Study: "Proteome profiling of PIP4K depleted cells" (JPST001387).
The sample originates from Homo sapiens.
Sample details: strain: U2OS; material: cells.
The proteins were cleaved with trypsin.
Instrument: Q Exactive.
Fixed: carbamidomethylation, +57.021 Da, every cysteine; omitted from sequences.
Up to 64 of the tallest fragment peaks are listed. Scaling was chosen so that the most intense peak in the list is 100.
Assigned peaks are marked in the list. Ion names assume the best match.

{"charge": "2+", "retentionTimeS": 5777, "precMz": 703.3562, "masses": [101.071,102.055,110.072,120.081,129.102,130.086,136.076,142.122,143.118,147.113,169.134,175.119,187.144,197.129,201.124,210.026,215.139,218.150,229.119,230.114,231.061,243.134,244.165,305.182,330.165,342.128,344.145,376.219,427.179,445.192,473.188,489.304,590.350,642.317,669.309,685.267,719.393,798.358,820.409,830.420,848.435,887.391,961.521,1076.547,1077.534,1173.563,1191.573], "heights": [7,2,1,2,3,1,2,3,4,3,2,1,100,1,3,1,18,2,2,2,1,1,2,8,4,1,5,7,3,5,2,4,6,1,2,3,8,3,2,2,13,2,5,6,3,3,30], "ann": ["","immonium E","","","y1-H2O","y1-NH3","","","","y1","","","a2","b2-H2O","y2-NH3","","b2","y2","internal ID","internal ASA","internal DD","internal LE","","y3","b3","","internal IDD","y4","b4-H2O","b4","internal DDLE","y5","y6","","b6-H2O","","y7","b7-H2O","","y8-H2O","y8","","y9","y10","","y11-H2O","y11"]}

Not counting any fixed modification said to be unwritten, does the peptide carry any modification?
Modifications to report: none.

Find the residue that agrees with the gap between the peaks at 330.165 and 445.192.
The distance between the peaks is 115.027, which fits the residue mass of aspartate (D), 115.027.

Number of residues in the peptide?
The peptide has 13 residues.

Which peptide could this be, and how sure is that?
1. TIDDLEETLASAK [99%]

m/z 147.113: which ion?
The peak at m/z 147.113 is the ion y1, which here means the last residue (K), charge 1+.

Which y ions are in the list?
y1, y2, y3, y4, y5, y6, y7, y8, y9, y10 and y11.